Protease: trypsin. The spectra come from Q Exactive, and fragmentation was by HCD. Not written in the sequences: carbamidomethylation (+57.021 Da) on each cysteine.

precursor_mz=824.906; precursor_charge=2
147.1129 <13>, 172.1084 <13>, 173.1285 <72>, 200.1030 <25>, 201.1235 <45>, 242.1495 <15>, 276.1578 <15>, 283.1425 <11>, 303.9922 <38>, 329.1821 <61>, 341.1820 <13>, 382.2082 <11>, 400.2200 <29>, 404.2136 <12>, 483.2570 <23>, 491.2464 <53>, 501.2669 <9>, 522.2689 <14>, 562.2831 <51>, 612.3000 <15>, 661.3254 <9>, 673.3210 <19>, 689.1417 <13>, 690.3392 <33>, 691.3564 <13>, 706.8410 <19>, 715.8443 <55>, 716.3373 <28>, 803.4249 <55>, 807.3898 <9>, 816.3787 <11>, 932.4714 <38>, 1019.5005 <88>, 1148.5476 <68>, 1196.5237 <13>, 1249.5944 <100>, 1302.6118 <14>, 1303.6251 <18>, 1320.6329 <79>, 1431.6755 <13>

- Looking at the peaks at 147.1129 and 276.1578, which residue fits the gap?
  Delta = 129.0449; match: glutamate (E) (residue mass 129.0426).

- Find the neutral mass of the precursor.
  Result 1647.797 Da; calc: (m/z − 1.00728) × 2.

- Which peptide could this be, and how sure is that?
  SLQATESELQASQEK
Chance of being right: 0.99
Not ruled out: none close

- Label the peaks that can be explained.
  1249.5944 = y11; 1019.5005 = y9; 1320.6329 = y12; 173.1285 = a2; 1148.5476 = y10; 329.1821 = b3; 803.4249 = y7; 715.8443 = y13-H2O++; 491.2464 = y4; 562.2831 = y5; 201.1235 = b2; 932.4714 = y8; 690.3392 = y6; 400.2200 = b4; 716.3373 = y13-NH3++; 200.1030 = QA internal; 483.2570 = b5-H2O; 673.3210 = y6-NH3; 1303.6251 = y12-H2O isotope; 612.3000 = b6-H2O; 276.1578 = y2; 242.1495 = LQ internal; 1302.6118 = y12-H2O; 172.1084 = QA-CO internal; 147.1129 = y1; 1431.6755 = y13-NH3; 404.2136 = y3; 382.2082 = b4-H2O; 501.2669 = b5